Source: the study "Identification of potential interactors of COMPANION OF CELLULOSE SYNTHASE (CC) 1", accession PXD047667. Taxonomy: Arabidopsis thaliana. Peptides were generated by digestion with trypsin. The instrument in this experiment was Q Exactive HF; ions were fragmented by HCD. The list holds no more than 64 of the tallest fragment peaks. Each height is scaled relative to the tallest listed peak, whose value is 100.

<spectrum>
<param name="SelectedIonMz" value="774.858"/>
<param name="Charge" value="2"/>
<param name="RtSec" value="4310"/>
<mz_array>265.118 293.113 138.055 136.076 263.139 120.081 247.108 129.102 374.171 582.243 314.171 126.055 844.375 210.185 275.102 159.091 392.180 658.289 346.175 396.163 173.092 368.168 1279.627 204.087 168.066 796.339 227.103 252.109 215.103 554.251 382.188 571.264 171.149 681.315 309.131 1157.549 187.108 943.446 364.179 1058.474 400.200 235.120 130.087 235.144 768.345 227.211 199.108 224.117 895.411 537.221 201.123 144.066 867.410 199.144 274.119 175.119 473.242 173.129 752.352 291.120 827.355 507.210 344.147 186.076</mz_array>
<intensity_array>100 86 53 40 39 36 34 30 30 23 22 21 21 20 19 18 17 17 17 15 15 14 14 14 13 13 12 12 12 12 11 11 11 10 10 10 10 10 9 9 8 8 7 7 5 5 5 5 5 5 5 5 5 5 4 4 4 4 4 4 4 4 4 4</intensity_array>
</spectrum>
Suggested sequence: EYVVDVWSGNHPF, 0.99
Modifications: none; Chemical formula: C73H97N17O21; Theoretical neutral mass: 1547.7045 Da; Matched intensity: 59%; Neutral mass: 1547.701 Da
Marked peaks:
immonium F 120.081
immonium Y 136.076
immonium W 159.091
int. VV-CO 171.149
int. VD-CO 187.108
int. VV 199.144
int. VD 215.103
int. HP 235.120
int. NH 252.109
y2+ 263.139
a2+ 265.118
int. WS 274.119
b2-H2O+ 275.102
b2+ 293.113
int. GNH 309.131
int. VVD 314.171
b3-H2O+ 374.171
y3-H2O+ 382.188
b3+ 392.180
int. SGNH 396.163
y3+ 400.200
b4-H2O+ 473.242
y5+ 571.264
y6+ 658.289
y7-NH3+ 827.355
y7+ 844.375
y8+ 943.446
y9+ 1058.474
y10+ 1157.549